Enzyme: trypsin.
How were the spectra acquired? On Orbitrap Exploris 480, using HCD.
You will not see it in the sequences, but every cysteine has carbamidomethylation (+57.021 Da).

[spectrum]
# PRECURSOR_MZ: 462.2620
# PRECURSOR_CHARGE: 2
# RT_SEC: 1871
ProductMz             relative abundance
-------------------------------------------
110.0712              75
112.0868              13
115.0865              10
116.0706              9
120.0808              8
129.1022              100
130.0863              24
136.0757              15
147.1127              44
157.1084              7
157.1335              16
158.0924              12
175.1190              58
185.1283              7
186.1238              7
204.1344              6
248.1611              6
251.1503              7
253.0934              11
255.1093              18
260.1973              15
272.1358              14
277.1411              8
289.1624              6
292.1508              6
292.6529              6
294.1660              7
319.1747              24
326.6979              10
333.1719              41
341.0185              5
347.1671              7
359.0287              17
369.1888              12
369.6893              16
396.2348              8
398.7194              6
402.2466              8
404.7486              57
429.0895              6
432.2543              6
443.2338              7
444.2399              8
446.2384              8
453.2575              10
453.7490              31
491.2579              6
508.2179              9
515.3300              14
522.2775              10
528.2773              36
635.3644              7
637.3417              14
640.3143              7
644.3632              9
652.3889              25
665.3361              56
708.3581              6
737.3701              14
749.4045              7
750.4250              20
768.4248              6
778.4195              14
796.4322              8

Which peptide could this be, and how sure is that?
DRHLINR
How sure: 0.99

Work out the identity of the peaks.
y1 (175.1190), y2 (289.1624), y3 (402.2466), y4 (515.3300), y5 (652.3889), y5 2+ (326.6979), y6 2+ (404.7486), b2 (272.1358), b4 (522.2775), b5 (635.3644), b6 (749.4045), y1-H2O (157.1084), y1-NH3 (158.0924), y6-NH3 2+ (396.2348), b2-NH3 (255.1093), precursor-H2O 2+ (453.2575), precursor-NH3 2+ (453.7490), H immonium (110.0712), R-NH3 immonium (112.0868)